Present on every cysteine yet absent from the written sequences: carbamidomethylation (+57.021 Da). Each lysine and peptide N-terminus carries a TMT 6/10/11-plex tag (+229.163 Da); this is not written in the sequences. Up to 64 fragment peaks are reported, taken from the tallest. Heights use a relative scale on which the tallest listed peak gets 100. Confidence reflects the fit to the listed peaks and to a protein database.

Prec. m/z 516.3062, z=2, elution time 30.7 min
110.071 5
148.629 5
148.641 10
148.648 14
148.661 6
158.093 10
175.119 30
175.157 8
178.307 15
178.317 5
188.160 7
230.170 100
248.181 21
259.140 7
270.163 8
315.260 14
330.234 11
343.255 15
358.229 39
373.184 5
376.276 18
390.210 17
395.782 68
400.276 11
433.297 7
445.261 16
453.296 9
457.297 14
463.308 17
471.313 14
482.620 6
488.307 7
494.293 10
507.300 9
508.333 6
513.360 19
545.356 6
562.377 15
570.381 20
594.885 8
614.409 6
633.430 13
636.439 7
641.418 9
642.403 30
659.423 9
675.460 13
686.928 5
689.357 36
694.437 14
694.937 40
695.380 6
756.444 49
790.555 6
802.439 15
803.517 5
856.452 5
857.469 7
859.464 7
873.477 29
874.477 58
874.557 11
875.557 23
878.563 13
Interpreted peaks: 175.119 (y1 +R); 390.210 (y3 +NT); 689.357 (y6 +GLE); 343.255 (b1 +I); 400.276 (b2 +G); 513.360 (b3 +L); 642.403 (b4 +E); 756.444 (b5 +N); 158.093 (y1-NH3); 259.140 (y2-NH3); 373.184 (y3-NH3); 315.260 (a1); 614.409 (a4); 507.300 (parent-H2O(2+)); 230.170 (intact tag)
Putative peptide: IGLENTR
Estimated probability: 95%
Mods: only the fixed ones; Elemental formula: C41[13C]4H79N12[15N]O14; Calculated monoisotopic mass: 1030.5974 Da

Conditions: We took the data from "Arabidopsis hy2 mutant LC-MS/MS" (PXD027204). Source organism: Arabidopsis thaliana. Proteins were cut into peptides with trypsin. Mass spectrometer: Orbitrap Fusion Lumos. Fragmentation method: HCD.